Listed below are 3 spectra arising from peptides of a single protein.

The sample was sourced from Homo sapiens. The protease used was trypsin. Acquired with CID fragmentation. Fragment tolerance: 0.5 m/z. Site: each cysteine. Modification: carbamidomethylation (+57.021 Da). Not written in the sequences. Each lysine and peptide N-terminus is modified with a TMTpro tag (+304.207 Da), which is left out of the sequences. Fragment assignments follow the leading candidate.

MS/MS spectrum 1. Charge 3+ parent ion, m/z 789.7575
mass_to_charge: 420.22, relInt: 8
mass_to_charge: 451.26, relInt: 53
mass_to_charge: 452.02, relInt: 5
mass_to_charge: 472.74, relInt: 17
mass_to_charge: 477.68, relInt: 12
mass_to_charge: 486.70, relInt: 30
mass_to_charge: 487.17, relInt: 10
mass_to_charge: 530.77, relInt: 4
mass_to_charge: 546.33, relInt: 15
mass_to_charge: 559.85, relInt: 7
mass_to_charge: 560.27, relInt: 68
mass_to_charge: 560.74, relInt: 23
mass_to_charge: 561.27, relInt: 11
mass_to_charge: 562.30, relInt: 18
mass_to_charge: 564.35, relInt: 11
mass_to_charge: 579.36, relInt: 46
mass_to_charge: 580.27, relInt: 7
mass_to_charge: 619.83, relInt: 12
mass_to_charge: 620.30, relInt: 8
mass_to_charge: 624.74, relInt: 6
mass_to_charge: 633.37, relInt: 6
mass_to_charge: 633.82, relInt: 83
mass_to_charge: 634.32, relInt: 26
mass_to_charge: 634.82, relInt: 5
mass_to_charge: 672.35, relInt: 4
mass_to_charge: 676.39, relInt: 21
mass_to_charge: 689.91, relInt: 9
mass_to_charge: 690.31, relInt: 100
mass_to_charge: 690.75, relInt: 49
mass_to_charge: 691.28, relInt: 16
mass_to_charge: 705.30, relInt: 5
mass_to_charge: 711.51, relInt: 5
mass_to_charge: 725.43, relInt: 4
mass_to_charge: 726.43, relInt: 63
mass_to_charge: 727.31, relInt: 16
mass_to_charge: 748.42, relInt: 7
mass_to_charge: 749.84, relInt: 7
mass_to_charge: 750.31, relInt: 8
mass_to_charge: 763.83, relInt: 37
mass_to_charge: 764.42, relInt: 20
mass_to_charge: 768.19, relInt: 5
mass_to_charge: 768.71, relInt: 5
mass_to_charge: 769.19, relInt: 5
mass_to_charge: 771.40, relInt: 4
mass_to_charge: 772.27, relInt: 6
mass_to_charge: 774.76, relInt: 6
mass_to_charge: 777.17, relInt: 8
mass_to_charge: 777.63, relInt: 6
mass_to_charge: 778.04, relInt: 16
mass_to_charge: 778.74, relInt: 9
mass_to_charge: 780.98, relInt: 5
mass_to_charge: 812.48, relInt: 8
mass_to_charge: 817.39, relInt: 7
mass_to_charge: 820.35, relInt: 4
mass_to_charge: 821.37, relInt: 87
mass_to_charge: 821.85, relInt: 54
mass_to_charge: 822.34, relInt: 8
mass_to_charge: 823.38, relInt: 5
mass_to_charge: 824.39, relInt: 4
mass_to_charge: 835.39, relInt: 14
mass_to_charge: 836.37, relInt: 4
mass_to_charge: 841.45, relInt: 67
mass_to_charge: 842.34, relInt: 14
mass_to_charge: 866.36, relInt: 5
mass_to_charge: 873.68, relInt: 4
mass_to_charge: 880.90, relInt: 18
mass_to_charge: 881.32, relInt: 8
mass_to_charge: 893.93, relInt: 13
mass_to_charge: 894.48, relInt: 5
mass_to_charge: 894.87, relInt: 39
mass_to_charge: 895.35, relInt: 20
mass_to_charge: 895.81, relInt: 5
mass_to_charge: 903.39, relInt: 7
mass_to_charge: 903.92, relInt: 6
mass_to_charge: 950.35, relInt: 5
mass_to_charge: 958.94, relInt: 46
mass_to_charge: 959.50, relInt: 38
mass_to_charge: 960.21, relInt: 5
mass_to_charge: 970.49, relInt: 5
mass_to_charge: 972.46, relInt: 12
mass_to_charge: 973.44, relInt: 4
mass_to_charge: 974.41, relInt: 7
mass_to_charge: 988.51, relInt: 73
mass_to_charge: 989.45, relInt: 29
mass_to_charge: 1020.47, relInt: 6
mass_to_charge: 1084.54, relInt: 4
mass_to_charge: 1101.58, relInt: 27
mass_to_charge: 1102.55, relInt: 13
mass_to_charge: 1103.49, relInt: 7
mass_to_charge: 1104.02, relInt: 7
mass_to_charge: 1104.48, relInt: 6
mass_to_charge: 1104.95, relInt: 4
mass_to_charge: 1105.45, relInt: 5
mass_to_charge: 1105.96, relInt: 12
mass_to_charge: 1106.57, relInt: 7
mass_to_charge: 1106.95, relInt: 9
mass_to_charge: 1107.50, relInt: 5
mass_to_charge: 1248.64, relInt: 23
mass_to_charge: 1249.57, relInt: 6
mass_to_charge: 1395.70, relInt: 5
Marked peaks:
m/z 690.31: b(9)++
m/z 821.37: b(11)++
m/z 633.82: b(8)++
m/z 988.51: y(5)
m/z 560.27: b(7)++
m/z 841.45: y(4)
m/z 726.43: y(3)
m/z 451.26: y(1)
m/z 958.94: b(13)++
m/z 579.36: y(2)
m/z 894.87: b(12)++
m/z 763.83: b(10)++
m/z 486.70: b(6)++
m/z 989.45: y(5) isotope
m/z 1101.58: y(6)
m/z 634.32: b(3)
m/z 1248.64: y(7)
m/z 562.30: y(2)-NH3
m/z 727.31: y(3) isotope
m/z 842.34: y(4) isotope
m/z 835.39: b(5)
m/z 1102.55: y(6) isotope
m/z 972.46: b(6)
m/z 812.48: b(11)-H2O++
m/z 420.22: b(1)
m/z 748.42: b(4)
m/z 580.27: y(2) isotope
m/z 817.39: b(5)-H2O
m/z 1395.70: y(8)
m/z 970.49: y(5)-H2O
m/z 836.37: b(5) isotope
m/z 973.44: b(6) isotope
m/z 1084.54: y(6)-NH3
Best candidate: DLTNSHFFLFDFQK
P(correct): 99%

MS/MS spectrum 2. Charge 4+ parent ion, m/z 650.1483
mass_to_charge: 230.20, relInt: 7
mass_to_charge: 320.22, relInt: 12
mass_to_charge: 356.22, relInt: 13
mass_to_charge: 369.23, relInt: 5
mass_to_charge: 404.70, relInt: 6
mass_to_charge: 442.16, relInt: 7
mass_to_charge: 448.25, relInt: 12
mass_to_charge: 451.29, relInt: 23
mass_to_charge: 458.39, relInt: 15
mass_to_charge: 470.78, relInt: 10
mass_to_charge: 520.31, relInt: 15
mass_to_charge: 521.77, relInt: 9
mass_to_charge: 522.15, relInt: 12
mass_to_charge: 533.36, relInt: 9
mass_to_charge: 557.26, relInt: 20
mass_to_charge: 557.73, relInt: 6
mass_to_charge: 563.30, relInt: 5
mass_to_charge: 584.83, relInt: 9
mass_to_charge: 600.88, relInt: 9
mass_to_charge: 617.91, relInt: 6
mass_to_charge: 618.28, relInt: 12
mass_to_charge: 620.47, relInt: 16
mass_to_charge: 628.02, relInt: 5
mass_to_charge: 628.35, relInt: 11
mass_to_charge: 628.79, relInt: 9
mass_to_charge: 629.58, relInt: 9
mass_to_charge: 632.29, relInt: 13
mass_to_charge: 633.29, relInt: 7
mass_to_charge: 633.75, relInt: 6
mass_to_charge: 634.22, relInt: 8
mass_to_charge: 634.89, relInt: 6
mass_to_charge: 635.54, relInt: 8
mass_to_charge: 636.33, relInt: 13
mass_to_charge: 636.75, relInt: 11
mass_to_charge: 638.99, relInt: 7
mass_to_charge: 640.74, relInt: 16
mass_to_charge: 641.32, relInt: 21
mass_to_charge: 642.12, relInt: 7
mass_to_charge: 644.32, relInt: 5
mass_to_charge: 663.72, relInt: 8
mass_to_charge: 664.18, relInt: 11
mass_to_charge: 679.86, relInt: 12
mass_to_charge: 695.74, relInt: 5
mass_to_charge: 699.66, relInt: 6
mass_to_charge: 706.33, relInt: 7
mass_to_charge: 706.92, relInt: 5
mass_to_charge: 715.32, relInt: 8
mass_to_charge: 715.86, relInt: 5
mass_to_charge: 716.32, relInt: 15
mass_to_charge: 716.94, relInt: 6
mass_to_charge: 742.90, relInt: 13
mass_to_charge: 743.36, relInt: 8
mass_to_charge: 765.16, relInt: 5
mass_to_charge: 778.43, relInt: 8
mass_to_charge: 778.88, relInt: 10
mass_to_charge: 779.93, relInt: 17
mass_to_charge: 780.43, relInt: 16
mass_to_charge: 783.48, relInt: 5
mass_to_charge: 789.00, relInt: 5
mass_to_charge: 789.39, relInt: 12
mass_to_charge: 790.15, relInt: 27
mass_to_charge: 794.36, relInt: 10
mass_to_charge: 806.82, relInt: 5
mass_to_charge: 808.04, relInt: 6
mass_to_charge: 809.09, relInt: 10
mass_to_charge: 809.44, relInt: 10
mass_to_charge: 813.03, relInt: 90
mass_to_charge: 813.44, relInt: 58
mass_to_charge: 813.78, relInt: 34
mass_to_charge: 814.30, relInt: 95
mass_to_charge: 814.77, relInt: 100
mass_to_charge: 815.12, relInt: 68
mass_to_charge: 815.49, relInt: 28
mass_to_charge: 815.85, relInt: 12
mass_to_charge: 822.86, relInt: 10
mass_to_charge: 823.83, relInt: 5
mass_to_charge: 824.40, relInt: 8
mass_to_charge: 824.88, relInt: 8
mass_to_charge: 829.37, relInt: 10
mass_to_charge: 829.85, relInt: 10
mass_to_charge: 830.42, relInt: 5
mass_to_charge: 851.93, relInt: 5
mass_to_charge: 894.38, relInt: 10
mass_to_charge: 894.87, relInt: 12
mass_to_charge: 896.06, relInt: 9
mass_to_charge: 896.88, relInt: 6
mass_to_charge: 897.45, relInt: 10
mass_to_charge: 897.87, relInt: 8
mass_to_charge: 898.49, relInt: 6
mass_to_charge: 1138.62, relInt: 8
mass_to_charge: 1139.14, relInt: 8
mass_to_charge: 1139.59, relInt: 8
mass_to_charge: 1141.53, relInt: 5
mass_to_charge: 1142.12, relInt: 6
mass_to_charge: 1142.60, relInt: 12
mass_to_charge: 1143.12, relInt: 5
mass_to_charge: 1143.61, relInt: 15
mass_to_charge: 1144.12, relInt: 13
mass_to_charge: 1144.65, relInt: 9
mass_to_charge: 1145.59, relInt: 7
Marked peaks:
m/z 451.29: y(1)
m/z 779.93: b(10)++
m/z 620.47: y(6)++
m/z 742.90: y(9)++
m/z 636.33: b(7)++
m/z 448.25: b(3)++
m/z 679.86: b(8)++
m/z 664.18: y(7)++
m/z 829.37: b(11)++
m/z 778.88: y(10)++
m/z 600.88: b(6)++
m/z 699.66: y(8)++
m/z 851.93: y(11)++
Best candidate: KASFASASAEVGKK
P(correct): 99%

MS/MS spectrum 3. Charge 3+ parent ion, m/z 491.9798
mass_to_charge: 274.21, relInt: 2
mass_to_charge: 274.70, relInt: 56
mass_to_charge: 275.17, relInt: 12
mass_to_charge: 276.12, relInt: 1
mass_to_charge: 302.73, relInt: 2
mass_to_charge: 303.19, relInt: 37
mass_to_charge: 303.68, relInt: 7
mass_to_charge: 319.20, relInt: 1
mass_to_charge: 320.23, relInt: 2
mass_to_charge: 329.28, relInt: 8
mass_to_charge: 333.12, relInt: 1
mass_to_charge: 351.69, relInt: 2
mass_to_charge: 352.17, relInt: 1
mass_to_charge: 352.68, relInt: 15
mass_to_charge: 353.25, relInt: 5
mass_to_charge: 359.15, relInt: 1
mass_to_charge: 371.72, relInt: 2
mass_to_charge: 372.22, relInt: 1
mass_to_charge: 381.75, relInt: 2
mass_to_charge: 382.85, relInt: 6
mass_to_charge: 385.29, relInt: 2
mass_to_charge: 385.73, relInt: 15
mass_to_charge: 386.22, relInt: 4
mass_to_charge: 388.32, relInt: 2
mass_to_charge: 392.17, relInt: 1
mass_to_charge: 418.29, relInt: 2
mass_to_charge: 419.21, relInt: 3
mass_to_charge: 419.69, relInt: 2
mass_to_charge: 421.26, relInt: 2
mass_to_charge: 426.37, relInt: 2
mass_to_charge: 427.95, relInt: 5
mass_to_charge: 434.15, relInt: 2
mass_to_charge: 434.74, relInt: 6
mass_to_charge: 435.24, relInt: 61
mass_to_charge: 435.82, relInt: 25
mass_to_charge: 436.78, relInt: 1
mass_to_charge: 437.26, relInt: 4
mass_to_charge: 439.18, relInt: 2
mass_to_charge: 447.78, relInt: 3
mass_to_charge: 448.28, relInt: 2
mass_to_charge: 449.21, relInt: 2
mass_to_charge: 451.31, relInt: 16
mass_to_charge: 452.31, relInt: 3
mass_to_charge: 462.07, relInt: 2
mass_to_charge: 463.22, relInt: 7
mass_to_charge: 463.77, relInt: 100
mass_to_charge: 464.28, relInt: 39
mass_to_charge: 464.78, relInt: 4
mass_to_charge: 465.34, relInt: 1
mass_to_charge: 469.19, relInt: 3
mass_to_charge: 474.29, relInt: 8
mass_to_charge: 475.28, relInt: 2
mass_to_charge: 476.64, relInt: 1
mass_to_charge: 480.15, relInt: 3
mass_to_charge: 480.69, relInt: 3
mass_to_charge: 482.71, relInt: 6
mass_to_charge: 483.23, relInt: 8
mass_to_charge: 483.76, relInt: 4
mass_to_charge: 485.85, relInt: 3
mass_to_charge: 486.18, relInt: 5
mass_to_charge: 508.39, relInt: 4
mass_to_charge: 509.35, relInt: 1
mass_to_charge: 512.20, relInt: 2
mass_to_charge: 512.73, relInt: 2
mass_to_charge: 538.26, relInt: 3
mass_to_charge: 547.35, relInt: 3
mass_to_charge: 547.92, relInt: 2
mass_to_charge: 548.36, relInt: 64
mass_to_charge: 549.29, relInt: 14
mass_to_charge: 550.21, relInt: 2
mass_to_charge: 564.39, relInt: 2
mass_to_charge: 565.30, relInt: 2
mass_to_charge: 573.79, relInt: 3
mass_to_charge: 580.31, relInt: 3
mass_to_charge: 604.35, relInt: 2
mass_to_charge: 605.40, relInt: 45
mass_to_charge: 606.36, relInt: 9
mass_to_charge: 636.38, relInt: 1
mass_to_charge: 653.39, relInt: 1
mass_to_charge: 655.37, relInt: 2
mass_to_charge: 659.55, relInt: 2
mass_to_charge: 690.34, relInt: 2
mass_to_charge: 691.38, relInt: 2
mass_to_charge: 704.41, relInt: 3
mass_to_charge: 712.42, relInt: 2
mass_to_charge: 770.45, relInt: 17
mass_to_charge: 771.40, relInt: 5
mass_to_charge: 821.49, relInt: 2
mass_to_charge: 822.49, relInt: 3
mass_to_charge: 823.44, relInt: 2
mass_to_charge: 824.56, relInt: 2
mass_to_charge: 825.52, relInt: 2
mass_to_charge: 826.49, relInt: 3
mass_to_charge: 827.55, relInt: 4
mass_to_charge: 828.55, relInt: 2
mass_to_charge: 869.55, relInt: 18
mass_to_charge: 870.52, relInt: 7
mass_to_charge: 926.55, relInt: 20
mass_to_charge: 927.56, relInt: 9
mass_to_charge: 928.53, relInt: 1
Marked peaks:
m/z 463.77: b(7)++
m/z 548.36: y(2)
m/z 435.24: a(2) or b(6)++
m/z 274.70: y(2)++
m/z 605.40: y(3)
m/z 303.19: y(3)++
m/z 926.55: b(7)
m/z 869.55: b(6)
m/z 770.45: b(5)
m/z 451.31: y(1)
m/z 385.73: b(5)++
m/z 352.68: y(4)++
m/z 549.29: y(2) isotope
m/z 606.36: y(3) isotope
m/z 927.56: b(7) isotope
m/z 329.28: b(4)++
m/z 463.22: b(2)
m/z 870.52: b(6) isotope
m/z 771.40: b(5) isotope
m/z 704.41: y(4)
m/z 452.31: y(1) isotope
Best candidate: TGPPLVGPK
P(correct): 99%

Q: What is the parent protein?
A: Ribosomal RNA-processing protein 8 (RRP8, O43159).

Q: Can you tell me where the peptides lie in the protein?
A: KASFASASAEVGKK (78-91), DLTNSHFFLFDFQK (418-431), TGPPLVGPK (432-440).

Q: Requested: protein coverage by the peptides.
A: Coverage 8% (37/456 residues).